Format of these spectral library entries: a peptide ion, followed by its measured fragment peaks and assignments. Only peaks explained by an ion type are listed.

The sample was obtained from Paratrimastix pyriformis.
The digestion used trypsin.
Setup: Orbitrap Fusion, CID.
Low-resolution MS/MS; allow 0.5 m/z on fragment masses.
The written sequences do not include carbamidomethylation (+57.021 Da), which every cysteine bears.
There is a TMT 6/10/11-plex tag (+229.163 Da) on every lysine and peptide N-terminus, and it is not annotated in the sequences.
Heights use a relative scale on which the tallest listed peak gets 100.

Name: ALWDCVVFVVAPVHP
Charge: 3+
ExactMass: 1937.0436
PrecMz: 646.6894
1074.58 2 [b7 M+1]
1073.62 15 [b7]
964.55 4 [y9]
865.42 10 [y8]
745.35 67 [b11++]
710.20 100 [b10++]
660.62 27 [b9++]
619.45 41 [y6]
611.20 31 [b8++]
537.23 34 [b7++]
521.27 12 [y5 M+1]
520.16 27 [y5]
450.25 26 [y4 M+1]
449.32 75 [y4]
433.56 11 [y8++]
334.23 4 [y3-H2O]
253.21 3 [y2]
How sure: confident, 99%